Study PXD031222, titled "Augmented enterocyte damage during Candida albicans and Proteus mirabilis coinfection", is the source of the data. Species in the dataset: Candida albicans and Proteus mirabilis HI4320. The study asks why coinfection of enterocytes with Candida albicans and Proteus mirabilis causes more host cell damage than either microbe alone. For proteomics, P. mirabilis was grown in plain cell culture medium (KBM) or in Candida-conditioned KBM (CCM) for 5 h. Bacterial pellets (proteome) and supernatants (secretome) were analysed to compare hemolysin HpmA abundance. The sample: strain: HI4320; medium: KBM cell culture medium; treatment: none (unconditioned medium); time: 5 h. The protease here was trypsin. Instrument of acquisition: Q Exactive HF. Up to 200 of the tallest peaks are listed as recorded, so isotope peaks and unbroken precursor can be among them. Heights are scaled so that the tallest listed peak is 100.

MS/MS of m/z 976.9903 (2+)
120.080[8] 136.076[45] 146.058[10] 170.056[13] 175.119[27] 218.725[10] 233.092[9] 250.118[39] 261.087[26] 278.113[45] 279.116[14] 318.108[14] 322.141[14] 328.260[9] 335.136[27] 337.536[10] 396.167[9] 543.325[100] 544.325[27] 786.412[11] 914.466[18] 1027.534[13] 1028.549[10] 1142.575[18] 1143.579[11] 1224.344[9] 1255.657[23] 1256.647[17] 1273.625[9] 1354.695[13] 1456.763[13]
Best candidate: NYGYTVLDIQQDGPTIR (firm, 99%)
Mods: none
Chemical formula: C86H133N23O29
Calculated monoisotopic mass: 1951.9640 Da
Intensity explained: 76%
Bond coverage: 9 of 16
Protein match: Putative sulfur carrier protein YedF (PMI0042, B4F2X8)
Location: 59-75
Order not shown by the fragments: N1-Y2, Y4-V6, Q11-D12, G13-I16
What each peak is: 543.325 [y5], 278.113 [b2], 136.076 [Imm-Y], 250.118 [a2], 335.136 [b3], 544.325 [y5 isotope], 175.119 [y1], 261.087 [b2-NH3], 1255.657 [y11], 1142.575 [y10], 914.466 [y8], 279.116 [b2 isotope], 322.141 [GYT internal], 318.108 [b3-NH3], 1027.534 [y9], 786.412 [y7], 1143.579 [y10 isotope]